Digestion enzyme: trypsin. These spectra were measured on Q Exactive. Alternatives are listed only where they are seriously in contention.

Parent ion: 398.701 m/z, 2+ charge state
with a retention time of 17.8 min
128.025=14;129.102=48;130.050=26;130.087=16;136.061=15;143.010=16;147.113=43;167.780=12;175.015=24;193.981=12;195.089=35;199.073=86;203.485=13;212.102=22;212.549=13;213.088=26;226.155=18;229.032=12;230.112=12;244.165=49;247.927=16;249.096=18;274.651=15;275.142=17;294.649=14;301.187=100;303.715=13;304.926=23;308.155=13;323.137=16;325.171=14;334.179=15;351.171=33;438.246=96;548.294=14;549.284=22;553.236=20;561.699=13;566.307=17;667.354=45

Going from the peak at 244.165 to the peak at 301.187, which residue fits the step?
The gap comes to 57.022. The residue that fits is glycine (G), residue mass 57.021.

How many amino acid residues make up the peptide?
7 amino acid residues.

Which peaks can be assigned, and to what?
301.187 → y3
438.246 → y4
244.165 → y2
129.102 → y1-H2O
667.354 → y6
147.113 → y1
195.089 → internal HG
213.088 → b2-H2O
130.050 → b1
212.102 → internal TQ-H2O
553.236 → b5
226.155 → y2-H2O
275.142 → y5-NH3²⁺
566.307 → y5
130.087 → y1-NH3
334.179 → y6²⁺
325.171 → y6-H2O²⁺
230.112 → internal TQ

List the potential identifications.
- (ac)-STQHGPK	99%

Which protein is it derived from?
O-methyltransferase xanE (xanE, Q4WED7, Aspergillus fumigatus), residues 2 to 8.